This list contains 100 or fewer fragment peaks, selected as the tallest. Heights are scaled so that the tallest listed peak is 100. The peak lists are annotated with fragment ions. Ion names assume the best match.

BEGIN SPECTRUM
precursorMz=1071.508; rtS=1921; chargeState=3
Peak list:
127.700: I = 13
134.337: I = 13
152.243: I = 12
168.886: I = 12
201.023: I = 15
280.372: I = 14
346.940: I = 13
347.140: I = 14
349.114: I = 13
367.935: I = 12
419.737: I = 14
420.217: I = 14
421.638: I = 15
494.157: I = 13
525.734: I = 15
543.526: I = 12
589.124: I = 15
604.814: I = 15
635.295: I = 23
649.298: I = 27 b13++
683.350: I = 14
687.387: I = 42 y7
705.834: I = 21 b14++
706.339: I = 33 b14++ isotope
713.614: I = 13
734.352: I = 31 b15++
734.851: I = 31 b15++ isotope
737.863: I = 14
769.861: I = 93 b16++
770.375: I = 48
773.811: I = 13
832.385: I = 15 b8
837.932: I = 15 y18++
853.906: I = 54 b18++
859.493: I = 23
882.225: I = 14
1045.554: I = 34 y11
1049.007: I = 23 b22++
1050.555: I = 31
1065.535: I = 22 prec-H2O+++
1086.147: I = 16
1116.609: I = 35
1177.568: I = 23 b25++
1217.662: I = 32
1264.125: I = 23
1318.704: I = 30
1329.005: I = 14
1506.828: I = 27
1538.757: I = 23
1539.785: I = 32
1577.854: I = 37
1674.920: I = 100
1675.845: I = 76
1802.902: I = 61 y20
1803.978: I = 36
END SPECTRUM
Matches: {"SDSRPAM(+15.99)APGSSHLGAPASTTTAADATPSGSLAR": "low, 60%"}

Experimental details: Source organism: Homo sapiens. The fragments were produced by HCD.